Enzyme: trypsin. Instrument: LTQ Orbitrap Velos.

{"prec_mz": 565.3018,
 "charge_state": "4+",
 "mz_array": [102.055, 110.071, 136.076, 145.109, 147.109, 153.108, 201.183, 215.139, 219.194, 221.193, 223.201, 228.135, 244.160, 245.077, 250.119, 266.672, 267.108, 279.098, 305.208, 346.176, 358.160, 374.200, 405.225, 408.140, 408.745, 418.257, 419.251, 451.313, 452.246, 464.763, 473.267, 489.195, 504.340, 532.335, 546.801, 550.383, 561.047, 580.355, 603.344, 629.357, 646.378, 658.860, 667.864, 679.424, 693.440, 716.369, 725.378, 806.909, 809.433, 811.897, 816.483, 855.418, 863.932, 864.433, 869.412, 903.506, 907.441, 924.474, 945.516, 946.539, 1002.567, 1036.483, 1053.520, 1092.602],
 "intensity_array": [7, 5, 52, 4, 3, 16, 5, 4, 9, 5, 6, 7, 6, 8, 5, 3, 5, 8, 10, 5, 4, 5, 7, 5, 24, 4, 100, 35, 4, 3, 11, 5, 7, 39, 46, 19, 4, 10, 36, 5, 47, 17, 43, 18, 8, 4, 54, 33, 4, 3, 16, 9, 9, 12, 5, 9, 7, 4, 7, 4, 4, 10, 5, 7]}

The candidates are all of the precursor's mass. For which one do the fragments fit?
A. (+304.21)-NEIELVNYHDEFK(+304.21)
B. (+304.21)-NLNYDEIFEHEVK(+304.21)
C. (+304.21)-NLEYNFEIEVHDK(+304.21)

B, namely (+304.21)-NLNYDEIFEHEVK(+304.21).

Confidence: 0.99
Peak assignments: y1 = 451.31, y2 = 550.38, y3 = 679.42, y4 = 816.48, y4²⁺ = 408.75, y5 = 945.52, y5²⁺ = 473.27, y6 = 1092.60, y6²⁺ = 546.80, y7²⁺ = 603.34, y8²⁺ = 667.86, y9²⁺ = 725.38, y10²⁺ = 806.91, y11²⁺ = 863.93, b1 = 419.25, b2 = 532.34, b3 = 646.38, b4 = 809.43, b5 = 924.47, b6 = 1053.52, y8-H2O²⁺ = 658.86, y9-H2O²⁺ = 716.37, y11-NH3²⁺ = 855.42, b3-NH3 = 629.36, b5-NH3 = 907.44, b6-NH3 = 1036.48, a2 = 504.34, precursor-NH3⁴⁺ = 561.05, internal LN = 228.14, internal DE = 245.08, internal EH = 267.11, internal YD = 279.10, internal DEI = 358.16, internal YDE = 408.14, E immonium = 102.06, H immonium = 110.07, Y immonium = 136.08, y11²⁺ 13C = 864.43